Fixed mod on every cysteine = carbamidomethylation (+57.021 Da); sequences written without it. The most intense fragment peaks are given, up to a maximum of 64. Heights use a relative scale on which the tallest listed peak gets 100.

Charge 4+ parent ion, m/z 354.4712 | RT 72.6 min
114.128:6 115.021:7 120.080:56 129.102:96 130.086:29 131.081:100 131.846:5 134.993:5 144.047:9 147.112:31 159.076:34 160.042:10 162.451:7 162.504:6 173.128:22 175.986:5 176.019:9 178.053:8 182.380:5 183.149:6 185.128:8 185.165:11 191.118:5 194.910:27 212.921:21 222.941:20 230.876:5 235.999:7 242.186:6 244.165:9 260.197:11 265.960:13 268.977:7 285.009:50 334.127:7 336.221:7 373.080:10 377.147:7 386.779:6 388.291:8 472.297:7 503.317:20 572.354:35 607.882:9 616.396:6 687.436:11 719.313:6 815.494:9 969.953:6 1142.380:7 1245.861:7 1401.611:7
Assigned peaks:
147.112 y1 +K
260.197 y2 +L
388.291 y3 +K
503.317 y4 +D
616.396 y5 +L
687.436 y6 +A
815.494 y7 +Q
472.297 y8^2 +K
572.354 y10^2 +SL
607.882 y11^2 +A
129.102 y1-18
130.086 y1-17
242.186 y2-18
173.128 a2
244.165 a3
Leading candidate: ISASLKQALDKLK (confidence 99%)
Modifications: none
Formula: C63H115N17O19
Theoretical neutral mass: 1413.8555 Da
Protein match: Cysteine and histidine-rich domain-containing protein 1 (CHORDC1, Q9UHD1)
Stretches of unproven order: I1-S2, S4-L5

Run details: Source species: Homo sapiens. Conditions of this sample: material: UPS1 protein standard spike-in; dose: 100 fmol UPS1; method: Q Exactive shotgun LC-MS/MS. The digest was prepared with trypsin. Precursor fragmentation: HCD.